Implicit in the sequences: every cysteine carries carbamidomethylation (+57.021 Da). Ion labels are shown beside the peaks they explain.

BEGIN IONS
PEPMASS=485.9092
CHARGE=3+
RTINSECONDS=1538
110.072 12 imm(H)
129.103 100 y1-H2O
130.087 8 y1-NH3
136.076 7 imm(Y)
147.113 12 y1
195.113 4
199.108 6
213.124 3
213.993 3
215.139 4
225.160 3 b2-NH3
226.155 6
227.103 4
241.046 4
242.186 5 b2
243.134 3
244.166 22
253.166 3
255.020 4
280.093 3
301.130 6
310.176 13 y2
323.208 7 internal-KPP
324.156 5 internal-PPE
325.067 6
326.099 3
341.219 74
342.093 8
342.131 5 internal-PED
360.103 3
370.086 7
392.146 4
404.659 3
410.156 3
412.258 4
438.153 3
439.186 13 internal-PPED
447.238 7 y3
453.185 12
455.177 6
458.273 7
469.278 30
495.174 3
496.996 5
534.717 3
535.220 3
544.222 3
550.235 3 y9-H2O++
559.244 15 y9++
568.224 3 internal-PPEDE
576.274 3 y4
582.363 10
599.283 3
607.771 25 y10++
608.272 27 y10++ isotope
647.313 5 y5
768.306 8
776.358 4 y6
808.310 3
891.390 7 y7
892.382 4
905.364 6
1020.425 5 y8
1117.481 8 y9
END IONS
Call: LKPPEDEAEHYK
Confidence in the match: almost certain, 99%
Other possibilities: none
Modified residues: none
Molecular formula: C65H98N16O22
Calculated mass: 1454.7042 Da
Bond coverage: 10 of 11
Protein match: Transcriptional adapter 3 (TADA3, O75528)
Protein's organism: Homo sapiens
Measured neutral mass: 1454.706 Da
Order taken from the database: L1-K2

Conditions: The origin of the sample is Homo sapiens. The peptide ions were fragmented by HCD.